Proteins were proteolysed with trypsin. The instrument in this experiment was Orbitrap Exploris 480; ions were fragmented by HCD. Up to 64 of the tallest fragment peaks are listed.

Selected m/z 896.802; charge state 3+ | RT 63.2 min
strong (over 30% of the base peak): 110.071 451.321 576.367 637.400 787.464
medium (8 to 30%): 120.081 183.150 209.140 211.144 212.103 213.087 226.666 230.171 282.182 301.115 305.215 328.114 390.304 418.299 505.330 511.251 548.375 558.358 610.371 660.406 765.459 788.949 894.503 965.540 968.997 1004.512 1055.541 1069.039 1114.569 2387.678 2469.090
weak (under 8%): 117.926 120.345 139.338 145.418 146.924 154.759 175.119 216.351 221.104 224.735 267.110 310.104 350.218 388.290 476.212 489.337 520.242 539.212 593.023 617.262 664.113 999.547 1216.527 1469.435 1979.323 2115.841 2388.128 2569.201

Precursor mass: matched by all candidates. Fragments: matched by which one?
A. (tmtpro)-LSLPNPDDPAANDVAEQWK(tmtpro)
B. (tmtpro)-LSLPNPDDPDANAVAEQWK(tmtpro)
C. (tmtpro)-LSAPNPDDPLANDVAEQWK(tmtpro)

C, which is (tmtpro)-LSAPNPDDPLANDVAEQWK(tmtpro). Matched ions (b and y): 7 for A, 7 for B and 11 for C.

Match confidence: 0.99
Fragment annotation:
451.321: y1
637.400: y2
765.459: y3
894.503: y4
965.540: y5
418.299: b1
505.330: b2
576.367: b3
787.464: b5
999.547: b7
1114.569: b8
558.358: b3-H2O
390.304: a1
548.375: a3
282.182: internal-PLA
301.115: internal-AND
328.114: internal-PDD
511.251: internal-PLAND
539.212: internal-PNPDD
305.215: tag ion